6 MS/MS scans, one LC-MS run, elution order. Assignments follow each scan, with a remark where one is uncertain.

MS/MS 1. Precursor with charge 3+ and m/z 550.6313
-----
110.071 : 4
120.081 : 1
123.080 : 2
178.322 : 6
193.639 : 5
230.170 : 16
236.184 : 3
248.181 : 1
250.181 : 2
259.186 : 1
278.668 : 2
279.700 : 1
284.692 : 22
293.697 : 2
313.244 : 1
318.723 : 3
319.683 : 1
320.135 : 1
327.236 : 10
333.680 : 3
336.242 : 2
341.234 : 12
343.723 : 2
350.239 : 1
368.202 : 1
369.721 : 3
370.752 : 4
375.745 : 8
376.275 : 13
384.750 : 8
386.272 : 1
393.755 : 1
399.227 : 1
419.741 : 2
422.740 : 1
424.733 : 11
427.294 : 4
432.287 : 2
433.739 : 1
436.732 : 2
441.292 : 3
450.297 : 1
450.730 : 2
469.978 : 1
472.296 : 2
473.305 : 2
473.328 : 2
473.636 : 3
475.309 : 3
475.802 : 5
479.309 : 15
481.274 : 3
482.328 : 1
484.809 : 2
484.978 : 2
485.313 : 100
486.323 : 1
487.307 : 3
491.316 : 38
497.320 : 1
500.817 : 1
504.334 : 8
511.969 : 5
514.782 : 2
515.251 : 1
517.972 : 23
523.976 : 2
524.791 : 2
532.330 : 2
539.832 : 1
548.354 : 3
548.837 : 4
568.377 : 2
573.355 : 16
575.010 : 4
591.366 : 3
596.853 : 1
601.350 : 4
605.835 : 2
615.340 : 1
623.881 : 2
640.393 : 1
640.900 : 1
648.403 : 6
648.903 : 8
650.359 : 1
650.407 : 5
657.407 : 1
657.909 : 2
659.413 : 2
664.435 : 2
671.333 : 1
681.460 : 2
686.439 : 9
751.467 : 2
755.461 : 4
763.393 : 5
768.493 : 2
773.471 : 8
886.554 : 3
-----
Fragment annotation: 376.28 -> y1; 504.33 -> y2; 671.33 -> y3; 386.27 -> b1; 193.64 -> b1++; 250.18 -> b2++; 333.68 -> b3++; 433.74 -> b5++; 486.32 -> y2-H2O; 487.31 -> y2-NH3; 573.36 -> y3-H3PO4; 686.44 -> y4-H3PO4; 343.72 -> y4-H3PO4++; 773.47 -> y5-H3PO4; 886.55 -> y6-H3PO4; 482.33 -> b2-NH3; 568.38 -> b3-H3PO4; 284.69 -> b3-H3PO4++; 681.46 -> b4-H3PO4; 341.23 -> b4-H3PO4++; 768.49 -> b5-H3PO4; 384.75 -> b5-H3PO4++; 424.73 -> b5-H2O++; 441.29 -> b6-H3PO4++; 481.27 -> b6-H2O++; 524.79 -> b7-H3PO4++; 517.97 -> precursor-H3PO4+++; 230.17 -> whole tag
Sequence: (+229.16)-RLS(+79.97)LSLS(+79.97)QK(+229.16) (almost certain)
Formula: C60[13C]8H124N16[15N]2O24P2; Precursor mass error: +0.0 ppm

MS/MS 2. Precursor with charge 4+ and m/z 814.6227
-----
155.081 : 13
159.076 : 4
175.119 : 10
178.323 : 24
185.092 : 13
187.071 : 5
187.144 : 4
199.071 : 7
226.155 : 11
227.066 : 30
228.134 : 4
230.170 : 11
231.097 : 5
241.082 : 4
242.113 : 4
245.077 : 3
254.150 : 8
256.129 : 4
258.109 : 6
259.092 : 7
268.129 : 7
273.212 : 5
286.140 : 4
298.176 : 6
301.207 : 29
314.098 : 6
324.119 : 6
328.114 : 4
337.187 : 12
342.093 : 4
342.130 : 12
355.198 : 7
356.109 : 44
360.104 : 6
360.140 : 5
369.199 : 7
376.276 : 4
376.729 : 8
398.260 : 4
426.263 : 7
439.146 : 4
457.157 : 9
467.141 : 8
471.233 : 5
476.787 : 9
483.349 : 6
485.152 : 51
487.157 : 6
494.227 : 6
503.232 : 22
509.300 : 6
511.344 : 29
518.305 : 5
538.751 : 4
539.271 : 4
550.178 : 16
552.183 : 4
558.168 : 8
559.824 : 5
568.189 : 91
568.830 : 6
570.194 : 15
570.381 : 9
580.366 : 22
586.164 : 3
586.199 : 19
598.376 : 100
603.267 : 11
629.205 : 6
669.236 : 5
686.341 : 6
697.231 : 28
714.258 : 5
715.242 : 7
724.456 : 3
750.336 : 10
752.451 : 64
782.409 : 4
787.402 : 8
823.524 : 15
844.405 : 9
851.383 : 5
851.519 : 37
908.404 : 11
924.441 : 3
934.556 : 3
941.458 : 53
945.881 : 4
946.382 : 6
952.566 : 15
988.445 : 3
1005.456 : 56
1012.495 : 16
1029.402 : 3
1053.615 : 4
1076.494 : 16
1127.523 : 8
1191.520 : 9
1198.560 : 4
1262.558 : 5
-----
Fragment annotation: 175.12 -> y1; 369.20 -> y3; 603.27 -> y5; 750.34 -> y6; 851.38 -> y7; 908.40 -> y8; 1005.46 -> y9; 503.23 -> y9++; 1076.49 -> y10; 538.75 -> y10++; 1191.52 -> y11; 1262.56 -> y12; 301.21 -> b1; 398.26 -> b2; 511.34 -> b3; 598.38 -> b4; 752.45 -> b6; 851.52 -> b7; 952.57 -> b8; 1053.62 -> b9; 539.27 -> y5-CH4SO; 686.34 -> y6-CH4SO; 844.41 -> y8-CH4SO; 941.46 -> y9-CH4SO; 471.23 -> y9-CH4SO++; 494.23 -> y9-H2O++; 1012.50 -> y10-CH4SO; 1127.52 -> y11-CH4SO; 1198.56 -> y12-CH4SO; 945.88 -> y18-H2O++; 946.38 -> y18-NH3++; 580.37 -> b4-H2O; 934.56 -> b8-H2O; 273.21 -> a1; 483.35 -> a3; 570.38 -> a4; 724.46 -> a6; 823.52 -> a7; 242.11 -> internal SPG; 254.15 -> internal PGV; 256.13 -> internal PGT; 258.11 -> internal DAA; 298.18 -> internal PLS; 342.09 -> internal DDE-H2O; 355.20 -> internal LSPG; 360.10 -> internal DDE; 230.17 -> whole tag
Sequence: (+229.16)-APLSPGVTTT(+79.97)LTDDEDAADAPGTFSM(+15.99)GHR (about even); alternatively (+229.16)-APLSPGVTTTLT(+79.97)DDEDAADAPGTFSM(+15.99)GHR (about even); alternatively (+229.16)-APLSPGVTT(+79.97)TLTDDEDAADAPGTFSM(+15.99)GHR (less likely)
The site of the modification is ambiguous.

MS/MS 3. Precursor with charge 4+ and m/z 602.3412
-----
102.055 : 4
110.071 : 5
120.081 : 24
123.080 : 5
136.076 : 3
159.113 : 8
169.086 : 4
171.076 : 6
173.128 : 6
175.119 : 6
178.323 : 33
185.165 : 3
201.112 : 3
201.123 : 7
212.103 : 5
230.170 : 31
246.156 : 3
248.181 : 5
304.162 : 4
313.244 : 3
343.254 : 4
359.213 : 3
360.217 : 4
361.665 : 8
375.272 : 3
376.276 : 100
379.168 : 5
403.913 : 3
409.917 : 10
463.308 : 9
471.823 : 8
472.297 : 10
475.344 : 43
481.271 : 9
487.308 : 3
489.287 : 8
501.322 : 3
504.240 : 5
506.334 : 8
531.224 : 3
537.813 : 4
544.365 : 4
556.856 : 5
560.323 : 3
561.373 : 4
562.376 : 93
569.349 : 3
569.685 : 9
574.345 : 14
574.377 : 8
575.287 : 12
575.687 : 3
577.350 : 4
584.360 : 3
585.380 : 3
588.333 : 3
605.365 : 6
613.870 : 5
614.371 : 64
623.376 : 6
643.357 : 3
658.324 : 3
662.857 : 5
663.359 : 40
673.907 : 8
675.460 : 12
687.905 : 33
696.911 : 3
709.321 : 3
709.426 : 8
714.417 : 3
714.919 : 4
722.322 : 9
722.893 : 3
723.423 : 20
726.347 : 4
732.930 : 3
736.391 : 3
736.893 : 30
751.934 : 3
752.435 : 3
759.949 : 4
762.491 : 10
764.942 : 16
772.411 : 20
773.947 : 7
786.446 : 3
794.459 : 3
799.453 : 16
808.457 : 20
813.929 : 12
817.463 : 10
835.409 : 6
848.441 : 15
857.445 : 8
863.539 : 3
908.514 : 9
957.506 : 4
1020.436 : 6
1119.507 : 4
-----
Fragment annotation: 376.28 -> y1; 475.34 -> y2; 562.38 -> y3; 675.46 -> y4; 762.49 -> y5; 863.54 -> y6; 343.25 -> b1; 472.30 -> b2; 585.38 -> b3; 471.82 -> b4++; 663.36 -> b7++; 736.89 -> b8++; 772.41 -> b9++; 544.37 -> y3-H2O; 463.31 -> b4-NH3++; 506.33 -> b5-H3PO4++; 556.86 -> b6-H3PO4++; 614.37 -> b7-H3PO4++; 687.91 -> b8-H3PO4++; 723.42 -> b9-H3PO4++; 773.95 -> b10-H3PO4++; 813.93 -> b10-H2O++; 817.46 -> b11-H3PO4++; 857.45 -> b11-H2O++; 957.51 -> b13-H2O++; 173.13 -> internal SL-CO; 201.12 -> internal SL; 102.06 -> imm(E); 120.08 -> imm(F); 230.17 -> whole tag
Sequence: (+229.16)-LEIK(+229.16)S(+79.97)TDFATSLSVK(+229.16) (highly likely); alternatively (+229.16)-LEIK(+229.16)ST(+79.97)DFATSLSVK(+229.16) (less likely)
The site of the modification is ambiguous.
Formula: C97[13C]12H184N20[15N]3O34P; Precursor mass error: -2.9 ppm

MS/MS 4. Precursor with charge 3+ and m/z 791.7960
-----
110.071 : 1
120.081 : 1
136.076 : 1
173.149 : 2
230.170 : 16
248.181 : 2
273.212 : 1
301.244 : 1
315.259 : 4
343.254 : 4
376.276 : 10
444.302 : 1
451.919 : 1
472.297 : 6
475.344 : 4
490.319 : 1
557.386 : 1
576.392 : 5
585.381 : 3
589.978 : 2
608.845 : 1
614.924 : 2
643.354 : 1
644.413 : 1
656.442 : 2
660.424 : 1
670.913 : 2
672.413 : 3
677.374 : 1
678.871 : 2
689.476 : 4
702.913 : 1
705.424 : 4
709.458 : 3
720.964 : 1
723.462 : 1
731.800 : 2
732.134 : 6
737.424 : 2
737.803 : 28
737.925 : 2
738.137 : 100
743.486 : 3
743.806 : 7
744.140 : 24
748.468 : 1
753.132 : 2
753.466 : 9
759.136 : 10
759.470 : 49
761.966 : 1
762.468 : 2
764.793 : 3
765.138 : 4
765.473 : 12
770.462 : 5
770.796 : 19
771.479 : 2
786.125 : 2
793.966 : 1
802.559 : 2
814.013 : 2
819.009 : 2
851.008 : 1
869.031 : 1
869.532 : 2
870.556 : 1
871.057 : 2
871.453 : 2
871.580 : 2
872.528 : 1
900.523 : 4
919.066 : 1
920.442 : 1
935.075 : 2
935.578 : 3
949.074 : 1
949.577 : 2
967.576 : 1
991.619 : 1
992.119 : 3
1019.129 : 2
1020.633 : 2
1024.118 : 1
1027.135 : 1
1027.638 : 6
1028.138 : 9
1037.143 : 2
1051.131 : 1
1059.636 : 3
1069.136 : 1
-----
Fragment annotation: 376.28 -> y1; 475.34 -> y2; 576.39 -> y3; 689.48 -> y4; 802.56 -> y5; 737.42 -> y8++; 343.25 -> b1; 472.30 -> b2; 585.38 -> b3; 672.41 -> b4; 771.48 -> b5; 900.52 -> b6; 702.91 -> b8++; 871.58 -> y6-H3PO4; 614.92 -> y7-H3PO4++; 753.47 -> b5-H2O; 793.97 -> b10-H3PO4++; 315.26 -> a1; 444.30 -> a2; 557.39 -> a3; 743.49 -> a5; 872.53 -> a6; 759.14 -> precursor-H3PO4+++; 770.46 -> precursor-CH4SO+++; 786.13 -> precursor-NH3+++; 230.17 -> whole tag; 737.93 -> y8++ iso1
Sequence: (+229.16)-IELSVEM(+15.99)K(+229.16)S(+79.97)LLTVK(+229.16) (almost certain)
Formula: C95[13C]12H189N19[15N]3O32PS; Precursor mass error: +2.2 ppm

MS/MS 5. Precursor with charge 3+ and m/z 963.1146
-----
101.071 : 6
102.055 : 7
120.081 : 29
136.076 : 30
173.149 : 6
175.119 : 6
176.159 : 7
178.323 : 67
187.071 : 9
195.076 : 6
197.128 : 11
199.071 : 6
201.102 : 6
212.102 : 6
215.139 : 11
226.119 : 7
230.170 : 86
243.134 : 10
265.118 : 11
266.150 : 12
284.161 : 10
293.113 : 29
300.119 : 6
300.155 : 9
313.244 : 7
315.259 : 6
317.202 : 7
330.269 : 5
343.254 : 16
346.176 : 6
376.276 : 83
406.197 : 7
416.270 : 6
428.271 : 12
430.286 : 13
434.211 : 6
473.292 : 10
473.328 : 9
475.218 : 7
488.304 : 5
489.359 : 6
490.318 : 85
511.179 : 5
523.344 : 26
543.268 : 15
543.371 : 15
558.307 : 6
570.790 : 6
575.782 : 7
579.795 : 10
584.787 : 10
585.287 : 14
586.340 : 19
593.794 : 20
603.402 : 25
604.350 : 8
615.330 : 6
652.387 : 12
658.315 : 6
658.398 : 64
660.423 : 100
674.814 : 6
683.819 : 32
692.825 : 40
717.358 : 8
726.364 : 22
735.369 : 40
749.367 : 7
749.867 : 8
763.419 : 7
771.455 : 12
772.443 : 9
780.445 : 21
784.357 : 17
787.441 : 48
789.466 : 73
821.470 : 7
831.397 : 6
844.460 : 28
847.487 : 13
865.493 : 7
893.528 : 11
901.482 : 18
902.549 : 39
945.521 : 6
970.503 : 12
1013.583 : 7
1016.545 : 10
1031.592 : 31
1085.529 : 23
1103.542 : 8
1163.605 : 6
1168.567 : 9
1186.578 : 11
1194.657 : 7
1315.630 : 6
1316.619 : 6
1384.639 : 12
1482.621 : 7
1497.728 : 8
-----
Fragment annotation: 376.28 -> y1; 490.32 -> y2; 603.40 -> y3; 660.42 -> y4; 789.47 -> y5; 902.55 -> y6; 1031.59 -> y7; 1194.66 -> y8; 343.25 -> b1; 430.29 -> b2; 543.37 -> b3; 658.40 -> b4; 787.44 -> b5; 844.46 -> b6; 901.48 -> b7; 473.29 -> y2-NH3; 771.46 -> y5-H2O; 772.44 -> y5-NH3; 1013.58 -> y7-H2O; 970.50 -> b8-H3PO4; 1085.53 -> b9-H3PO4; 1186.58 -> b10-H3PO4; 1315.63 -> b11-H3PO4; 1482.62 -> b12-H3PO4; 315.26 -> a1; 187.07 -> internal EG; 215.14 -> internal EI-CO; 243.13 -> internal EI; 265.12 -> internal YE-CO; 293.11 -> internal YE; 300.16 -> internal IEG; 406.20 -> internal LYE; 511.18 -> internal TES(+79.97)L; 102.06 -> imm(E); 136.08 -> imm(Y); 230.17 -> whole tag
Sequence: (+229.16)-LSLDEGGS(+79.97)DTES(+79.97)LYEIEGLNK(+229.16) (more likely than not); alternatively (+229.16)-LSLDEGGSDT(+79.97)ES(+79.97)LYEIEGLNK(+229.16) (less likely)
The site of the modification is ambiguous.

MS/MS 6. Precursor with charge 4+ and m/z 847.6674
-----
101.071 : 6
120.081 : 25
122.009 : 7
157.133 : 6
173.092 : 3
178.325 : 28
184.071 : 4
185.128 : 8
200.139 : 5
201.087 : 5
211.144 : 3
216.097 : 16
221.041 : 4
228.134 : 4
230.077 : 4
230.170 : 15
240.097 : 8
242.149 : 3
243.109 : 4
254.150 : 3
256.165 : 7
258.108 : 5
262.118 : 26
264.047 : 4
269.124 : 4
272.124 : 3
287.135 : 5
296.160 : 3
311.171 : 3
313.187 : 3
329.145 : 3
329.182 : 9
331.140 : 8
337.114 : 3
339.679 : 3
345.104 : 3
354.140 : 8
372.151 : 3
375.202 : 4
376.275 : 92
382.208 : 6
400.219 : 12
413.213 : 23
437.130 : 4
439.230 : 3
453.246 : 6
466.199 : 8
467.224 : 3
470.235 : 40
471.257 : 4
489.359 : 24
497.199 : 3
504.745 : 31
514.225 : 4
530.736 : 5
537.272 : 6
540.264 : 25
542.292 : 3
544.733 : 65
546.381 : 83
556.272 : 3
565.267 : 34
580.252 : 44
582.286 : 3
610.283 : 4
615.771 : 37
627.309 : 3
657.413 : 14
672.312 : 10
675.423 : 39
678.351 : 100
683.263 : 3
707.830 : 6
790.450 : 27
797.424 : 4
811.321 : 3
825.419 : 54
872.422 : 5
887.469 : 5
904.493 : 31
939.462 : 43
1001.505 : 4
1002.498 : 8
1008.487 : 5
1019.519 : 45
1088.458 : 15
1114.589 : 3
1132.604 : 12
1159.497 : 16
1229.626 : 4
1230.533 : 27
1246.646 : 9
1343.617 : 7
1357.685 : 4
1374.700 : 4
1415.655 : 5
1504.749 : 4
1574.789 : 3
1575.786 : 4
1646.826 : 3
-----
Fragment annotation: 376.28 -> y1; 489.36 -> y2; 546.38 -> y3; 675.42 -> y4; 790.45 -> y5; 904.49 -> y6; 1019.52 -> y7; 1132.60 -> y8; 1246.65 -> y9; 1374.70 -> y10; 1574.79 -> y12; 466.20 -> b2; 565.27 -> b3; 678.35 -> b4; 825.42 -> b5; 939.46 -> b6; 1088.46 -> b7; 1159.50 -> b8; 1230.53 -> b9; 1343.62 -> b10; 657.41 -> y4-H2O; 887.47 -> y6-NH3; 1001.51 -> y7-H2O; 1002.50 -> y7-NH3; 1114.59 -> y8-H2O; 1229.63 -> y9-NH3; 1357.69 -> y10-NH3; 537.27 -> a3; 797.42 -> a5; 157.13 -> internal AL-CO; 173.09 -> internal AE-CO; 185.13 -> internal AL; 200.14 -> internal NL-CO; 201.09 -> internal AE; 216.10 -> internal SQ; 221.04 -> internal C(+45.99)A; 228.13 -> internal NL; 230.08 -> internal DN; 240.10 -> internal EQ-H2O; 242.15 -> internal QI; 243.11 -> internal QN; 256.17 -> internal AAL; 258.11 -> internal EQ; 262.12 -> internal FN; 264.05 -> internal NC(+45.99); 269.12 -> internal ASQ-H2O; 272.12 -> internal AAE; 287.14 -> internal ASQ; 311.17 -> internal SQI-H2O; 313.19 -> internal QIA; 329.15 -> internal AEQ; 329.18 -> internal SQI; 345.10 -> internal DND; 354.14 -> internal EQN-H2O; 372.15 -> internal EQN; 375.20 -> internal LFN; 400.22 -> internal LASQ; 101.07 -> imm(Q); 120.08 -> imm(F); 230.17 -> whole tag; 1575.79 -> y12 iso1
Sequence: (+229.16)-SC(+45.99)VLFNC(+45.99)AALASQIAAEQNLDNDEGLK(+229.16) (almost certain)
Formula: C137[13C]8H237N35[15N]2O47S4; Precursor mass error: +0.6 ppm

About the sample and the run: The specimen is from Mus musculus. Sample conditions: strain: C57BL/6J; material: quadriceps muscle; extract: TiO2 phosphopeptide enrichment (acetyl-lysine flow-through); sex: male; mixed groups: young, aged, aged + Corylin, pooled reference. The digestion used trypsin. For these measurements the instrument was Orbitrap Fusion Lumos.